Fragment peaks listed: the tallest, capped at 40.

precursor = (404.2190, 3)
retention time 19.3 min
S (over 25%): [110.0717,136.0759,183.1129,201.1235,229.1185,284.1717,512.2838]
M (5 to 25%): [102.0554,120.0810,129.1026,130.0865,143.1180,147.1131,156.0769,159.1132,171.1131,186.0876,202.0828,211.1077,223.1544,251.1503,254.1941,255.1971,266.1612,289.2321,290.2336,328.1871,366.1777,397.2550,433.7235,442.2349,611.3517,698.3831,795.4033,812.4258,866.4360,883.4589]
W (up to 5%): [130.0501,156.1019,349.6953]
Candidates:
- VEVANSVDLHK, secure
Calculated mass: 1209.6354 Da
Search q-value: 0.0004
Precursor neutral mass: 1209.635 Da
Order not fixed by the main ion series: V1-E2
Peak identities: 201.12 is a2, 110.07 is immonium H, 229.12 is b2, 284.17 is y2, 512.28 is y4, 129.10 is y1-H2O, 143.12 is int. VA-CO, 883.46 is y8, 102.06 is immonium E, 698.38 is y6, 171.11 is int. VA, 147.11 is y1, 266.16 is y2-H2O, 812.43 is y7, 397.26 is y3, 251.15 is int. LH, 366.18 is int. DLH, 611.35 is y5, 186.09 is int. AN, 866.44 is y8-NH3, 328.19 is b3, 130.09 is y1-NH3, 202.08 is int. NS, 211.11 is b2-H2O, 223.15 is int. LH-CO, 442.23 is y8²⁺, 433.72 is y8-NH3²⁺, 795.40 is y7-NH3, 349.70 is y6²⁺

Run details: Proteins were digested with trypsin. The mass spectrometer used was Q Exactive HF, with HCD as the fragmentation method.